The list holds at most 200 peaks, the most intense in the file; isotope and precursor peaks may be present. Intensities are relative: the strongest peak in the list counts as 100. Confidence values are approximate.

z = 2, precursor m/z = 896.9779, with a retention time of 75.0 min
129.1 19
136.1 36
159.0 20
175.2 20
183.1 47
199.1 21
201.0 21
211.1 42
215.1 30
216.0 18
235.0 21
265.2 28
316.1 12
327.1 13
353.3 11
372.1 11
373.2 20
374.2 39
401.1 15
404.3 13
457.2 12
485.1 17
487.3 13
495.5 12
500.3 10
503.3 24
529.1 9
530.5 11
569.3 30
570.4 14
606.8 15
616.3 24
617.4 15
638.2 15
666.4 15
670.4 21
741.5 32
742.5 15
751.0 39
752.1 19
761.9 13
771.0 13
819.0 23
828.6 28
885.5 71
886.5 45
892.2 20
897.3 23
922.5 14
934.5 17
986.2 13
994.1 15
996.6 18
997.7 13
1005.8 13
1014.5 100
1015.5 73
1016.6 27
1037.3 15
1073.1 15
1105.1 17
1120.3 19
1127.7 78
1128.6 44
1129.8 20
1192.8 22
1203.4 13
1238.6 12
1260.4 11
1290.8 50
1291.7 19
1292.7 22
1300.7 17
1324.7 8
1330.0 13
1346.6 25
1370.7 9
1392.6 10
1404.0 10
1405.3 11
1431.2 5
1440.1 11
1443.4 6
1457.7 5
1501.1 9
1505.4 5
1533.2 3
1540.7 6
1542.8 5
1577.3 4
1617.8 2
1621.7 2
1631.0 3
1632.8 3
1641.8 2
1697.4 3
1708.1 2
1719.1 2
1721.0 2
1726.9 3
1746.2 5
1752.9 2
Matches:
  EYPLYIEGSATPVVVR: 0.99
Mods: none
Chemical formula: C83H129N19O25
Mass error: +0.3 ppm
Cleavages seen: 12 of 15
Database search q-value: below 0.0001
Measured neutral mass: 1791.941 Da
Stretches of unproven order: E1-Y2, P12-V13
Matched peaks:
1014.5: y10
1127.7: y11
1015.5: y10 isotope
885.5: y9
1290.8: y12
886.5: y9 isotope
1128.6: y11 isotope
751.0: y14 2+
136.1: immonium Y
741.5: y7
569.3: y5
265.2: a2
828.6: y8
503.3: b4
670.4: y6
175.2: y1
373.2: y3
1291.7: y12 isotope
996.6: y10-H2O
485.1: b4-H2O
742.5: y7 isotope
666.4: b5
570.4: y5 isotope
997.7: y10-H2O isotope
372.1: b3-H2O
1404.0: y13

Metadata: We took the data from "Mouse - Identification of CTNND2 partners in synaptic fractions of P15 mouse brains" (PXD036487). The sample was taken from Mus musculus. Sample conditions: strain: Swiss; material: brain synaptic membrane fraction; time: postnatal day 15. Protein cleavage by trypsin. Recorded with HCD fragmentation (instrument: Orbitrap Fusion). The fragment scans are low resolution (about ±0.5 m/z).